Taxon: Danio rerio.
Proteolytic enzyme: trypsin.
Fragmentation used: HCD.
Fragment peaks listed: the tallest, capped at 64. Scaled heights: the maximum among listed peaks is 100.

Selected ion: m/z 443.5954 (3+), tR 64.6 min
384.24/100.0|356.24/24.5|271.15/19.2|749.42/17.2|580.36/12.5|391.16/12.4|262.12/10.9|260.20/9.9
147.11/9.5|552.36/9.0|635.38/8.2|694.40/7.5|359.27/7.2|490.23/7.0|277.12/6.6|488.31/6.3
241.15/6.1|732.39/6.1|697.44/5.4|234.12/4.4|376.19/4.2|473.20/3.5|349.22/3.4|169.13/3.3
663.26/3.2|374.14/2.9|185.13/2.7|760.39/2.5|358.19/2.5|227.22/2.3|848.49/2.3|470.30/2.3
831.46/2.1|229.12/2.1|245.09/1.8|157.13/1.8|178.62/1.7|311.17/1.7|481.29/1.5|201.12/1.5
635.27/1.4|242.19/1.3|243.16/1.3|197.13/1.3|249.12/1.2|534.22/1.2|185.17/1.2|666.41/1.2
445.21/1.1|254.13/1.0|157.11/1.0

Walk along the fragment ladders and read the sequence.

Precursor m/z 443.5954, charge 3+, neutral mass 1327.764 Da.

With water plus a proton (19.018) as the starting point, the y ladder from the C-terminus reads:
y1 147.11: +128.09 = K
y2 260.20: +113.09 = L/I
y3 359.27: +99.07 = V
y4 488.31: +129.04 = E
y5 635.38: +147.07 = F
y6 749.42: +114.04 = N
y7 848.49: +99.07 = V
From the final y ion to the whole peptide (MH+): 480.28 = residues left unassigned

The b ions, taken from the N-terminus, build up from a proton (1.007):
b2 271.15: +270.14 = tentatively N + R, order unknown
b3 384.24: +113.09 = L/I
b4 481.29: +97.05 = P
b5 580.36: +99.07 = V
b6 694.40: +114.04 = N

From these steps alone: (270.14 Da)LPVNFEVLK. Mass does not tell L from I, so L stands for either.

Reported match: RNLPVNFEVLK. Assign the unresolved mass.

270.14 Da is RN, whose residues add up to 270.144.
Peptide mass: 1327.761 Da (calculated).

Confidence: almost certain
Assigned peaks:
m/z 147.11: y1
m/z 169.13: int PV-CO
m/z 197.13: int PV
m/z 201.12: int EV-CO
m/z 229.12: int EV
m/z 234.12: int NF-CO
m/z 241.15: b4++
m/z 242.19: y2-H2O
m/z 243.16: a2
m/z 249.12: int FE-CO
m/z 254.13: b2-NH3
m/z 260.20: y2
m/z 262.12: int NF
m/z 271.15: b2
m/z 277.12: int FE
m/z 311.17: int PVN
m/z 356.24: a3
m/z 359.27: y3
m/z 376.19: int FEV
m/z 384.24: b3
m/z 391.16: int NFE
m/z 470.30: y4-H2O
m/z 481.29: b4
m/z 488.31: y4
m/z 490.23: int VNFE
m/z 552.36: a5
m/z 580.36: b5
m/z 635.38: y5
m/z 666.41: a6
m/z 694.40: b6
m/z 732.39: y6-NH3
m/z 749.42: y6
m/z 831.46: y7-NH3
m/z 848.49: y7